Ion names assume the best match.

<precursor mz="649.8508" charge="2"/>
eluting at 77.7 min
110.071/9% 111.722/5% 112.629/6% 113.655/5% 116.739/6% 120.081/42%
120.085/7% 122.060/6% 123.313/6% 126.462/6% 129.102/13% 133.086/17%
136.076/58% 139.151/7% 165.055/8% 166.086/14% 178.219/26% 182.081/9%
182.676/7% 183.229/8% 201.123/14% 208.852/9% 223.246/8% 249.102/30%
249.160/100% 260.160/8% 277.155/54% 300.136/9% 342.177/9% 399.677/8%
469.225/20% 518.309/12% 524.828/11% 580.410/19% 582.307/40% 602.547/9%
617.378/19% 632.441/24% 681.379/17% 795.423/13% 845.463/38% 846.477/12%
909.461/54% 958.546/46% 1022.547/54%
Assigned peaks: [(166.086, "y1"), (469.225, "y3"), (582.307, "y4"), (681.379, "y5"), (795.423, "y6"), (909.461, "y7"), (1022.547, "y8"), (277.155, "b2"), (518.309, "y4-CH4SO"), (617.378, "y5-CH4SO"), (845.463, "y7-CH4SO"), (958.546, "y8-CH4SO"), (249.160, "a2"), (342.177, "internal LNN"), (120.081, "imm. F"), (136.076, "imm. Y")]
Sequence: IYLNNVIM[+15.9949]RF
Conf.: very high
Next best: none
PTMs: oxidation on M8
Bonds covered: 7 of 9
Species: Homo sapiens
Order not fixed by the main ion series: I1-Y2, M8-R9

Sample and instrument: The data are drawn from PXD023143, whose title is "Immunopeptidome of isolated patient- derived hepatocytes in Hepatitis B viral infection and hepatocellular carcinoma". Organism: Homo sapiens. Sample details: extract: HLA-I bound peptides (immunoprecipitation). Protease treatment was omitted before the peptides were measured. For these measurements the instrument was Orbitrap Fusion Lumos and fragmentation was done by HCD.